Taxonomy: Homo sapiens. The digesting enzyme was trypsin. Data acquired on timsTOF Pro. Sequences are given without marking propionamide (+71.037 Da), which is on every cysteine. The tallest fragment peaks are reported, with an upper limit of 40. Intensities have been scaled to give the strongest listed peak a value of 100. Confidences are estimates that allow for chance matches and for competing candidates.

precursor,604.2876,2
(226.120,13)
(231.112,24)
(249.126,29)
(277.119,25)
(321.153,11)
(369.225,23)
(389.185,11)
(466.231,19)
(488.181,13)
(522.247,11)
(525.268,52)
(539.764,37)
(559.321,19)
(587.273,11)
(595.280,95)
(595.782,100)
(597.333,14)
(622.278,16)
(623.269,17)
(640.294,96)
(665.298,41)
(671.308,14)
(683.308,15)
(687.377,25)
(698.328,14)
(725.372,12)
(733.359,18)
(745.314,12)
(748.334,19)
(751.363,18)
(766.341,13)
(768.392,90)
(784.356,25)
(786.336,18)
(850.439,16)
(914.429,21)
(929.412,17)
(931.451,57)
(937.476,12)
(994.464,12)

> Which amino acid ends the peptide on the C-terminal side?
It is lysine (K).

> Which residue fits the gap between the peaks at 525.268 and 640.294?
The step is 115.026; aspartate (D) has residue mass 115.027 and matches it.

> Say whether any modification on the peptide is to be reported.
No, none.

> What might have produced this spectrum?
EFYKDTYNK
Match probability: 0.99

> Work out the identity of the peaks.
525.268 -> y4 | 640.294 -> y5 | 768.392 -> y6 | 931.451 -> y7 | 466.231 -> y7++ | 539.764 -> y8++ | 277.119 -> b2 | 683.308 -> b5 | 784.356 -> b6 | 622.278 -> y5-H2O | 623.269 -> y5-NH3 | 751.363 -> y6-NH3 | 914.429 -> y7-NH3 | 665.298 -> b5-H2O | 766.341 -> b6-H2O | 929.412 -> b7-H2O | 249.126 -> a2 | 595.280 -> p-H2O++ | 595.782 -> p-H2O++ M+1

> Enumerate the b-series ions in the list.
b2, b5 and b6.

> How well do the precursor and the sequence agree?
Theory gives m/z 604.2851; the error is then +4.1 ppm.

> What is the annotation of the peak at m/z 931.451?
Identity of m/z 931.451: y7 - the last 7 residues (YKDTYNK), charge 1+.